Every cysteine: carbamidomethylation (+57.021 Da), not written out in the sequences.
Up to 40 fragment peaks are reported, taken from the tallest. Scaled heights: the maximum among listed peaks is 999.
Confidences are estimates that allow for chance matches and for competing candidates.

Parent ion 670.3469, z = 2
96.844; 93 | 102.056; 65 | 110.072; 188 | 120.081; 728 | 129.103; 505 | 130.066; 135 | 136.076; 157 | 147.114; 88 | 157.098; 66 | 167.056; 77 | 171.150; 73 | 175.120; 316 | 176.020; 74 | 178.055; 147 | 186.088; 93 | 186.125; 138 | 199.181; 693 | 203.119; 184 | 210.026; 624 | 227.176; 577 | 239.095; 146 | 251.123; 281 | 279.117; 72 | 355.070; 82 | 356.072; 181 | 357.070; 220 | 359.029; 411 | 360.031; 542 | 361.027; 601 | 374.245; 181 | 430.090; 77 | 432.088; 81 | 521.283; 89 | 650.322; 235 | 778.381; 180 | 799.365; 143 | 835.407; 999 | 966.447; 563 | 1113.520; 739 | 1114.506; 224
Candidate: LLFMGQEFAQR
P(correct): 99%
Calculated monoisotopic mass: 1338.6754 Da | Error: +2.8 ppm | Intensity explained: 52% | Backbone bonds with an ion: 7 of 10 | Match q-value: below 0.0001
Explained peaks: 102.056: immonium E | 120.081: immonium F | 175.120: y1 | 186.088: internal GQ | 199.181: a2 | 227.176: b2 | 251.123: internal FM-CO | 279.117: internal FM | 374.245: b3 | 521.283: y4 | 650.322: y5 | 778.381: y6 | 835.407: y7 | 966.447: y8 | 1113.520: y9

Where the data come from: The digestion used trypsin. Spectra were acquired on Q Exactive.